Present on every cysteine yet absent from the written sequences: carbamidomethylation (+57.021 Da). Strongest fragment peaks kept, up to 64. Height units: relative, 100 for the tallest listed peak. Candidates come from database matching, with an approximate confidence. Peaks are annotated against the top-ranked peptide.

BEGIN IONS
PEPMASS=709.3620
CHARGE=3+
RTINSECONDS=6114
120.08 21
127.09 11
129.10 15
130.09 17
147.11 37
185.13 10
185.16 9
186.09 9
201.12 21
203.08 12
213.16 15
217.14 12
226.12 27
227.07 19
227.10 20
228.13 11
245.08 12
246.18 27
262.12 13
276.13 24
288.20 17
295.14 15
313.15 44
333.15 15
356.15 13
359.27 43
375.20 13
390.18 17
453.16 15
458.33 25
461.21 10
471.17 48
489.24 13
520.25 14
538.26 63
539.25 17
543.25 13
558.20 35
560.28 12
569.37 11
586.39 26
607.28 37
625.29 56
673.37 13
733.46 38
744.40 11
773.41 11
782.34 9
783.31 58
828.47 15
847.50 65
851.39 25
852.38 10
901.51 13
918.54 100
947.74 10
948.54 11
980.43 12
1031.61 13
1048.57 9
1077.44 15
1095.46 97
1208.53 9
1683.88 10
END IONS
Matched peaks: 147.11 [y1 +K], 246.18 [y2 +V], 359.27 [y3 +L], 458.33 [y4 +V], 586.39 [y5 +Q], 733.46 [y6 +F], 847.50 [y7 +N], 918.54 [y8 +A], 313.15 [b3 +SPQ], 538.26 [b6 +PGA], 625.29 [b7 +S], 851.39 [b9 +PQ[+0.9840]], 980.43 [b10 +E], 1095.46 [b11 +D], 1208.53 [b12 +I], 129.10 [y1-H2O], 130.09 [y1-NH3], 901.51 [y8-NH3], 295.14 [b3-H2O], 520.25 [b6-H2O], 607.28 [b7-H2O], 1077.44 [b11-H2O], 185.13 [IA internal], 185.16 [VL-CO internal], 186.09 [AN internal], 213.16 [VL internal], 226.12 [PQ internal], 227.07 [ED-H2O internal], 227.10 [PQ[+0.9840] internal], 228.13 [QV internal], 245.08 [ED internal], 262.12 [NF internal], 276.13 [FQ internal], 333.15 [ANF internal], 356.15 [PQ[+0.9840]E internal], 375.20 [FQV internal], 390.18 [NFQ internal], 461.21 [ANFQ internal], 471.17 [PQ[+0.9840]ED internal], 489.24 [NFQV internal], 120.08 [immonium F]
Sequence: SPQPGASPQ[+0.9840]EDIANFQVLVK
Probability: 95%
Modified residues: deamidation on Q9 | Calculated monoisotopic mass: 2125.0691 Da | Share of listed intensity explained: 76% | Bonds covered: 14 of 19 | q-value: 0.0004 | Species: Homo sapiens | Precursor neutral mass: 2125.064 Da | Stretches of unproven order: S1-Q3, P4-A6, P8-Q9

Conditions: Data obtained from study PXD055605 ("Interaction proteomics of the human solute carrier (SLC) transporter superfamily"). Sample from Homo sapiens. Sample details: strain: HEK 293 Jump In T-REx; material: cells; genotype: overexpression of strep-HA-tagged SLC15A3; treatment: doxycycline induction; dose: 1 µg/mL doxycycline; time: 24 h induction; medium: high-glucose DMEM with 10% FBS; extract: StrepTactin affinity purification. For digestion, trypsin was used. MS2 spectra: HCD, acquired on Q Exactive.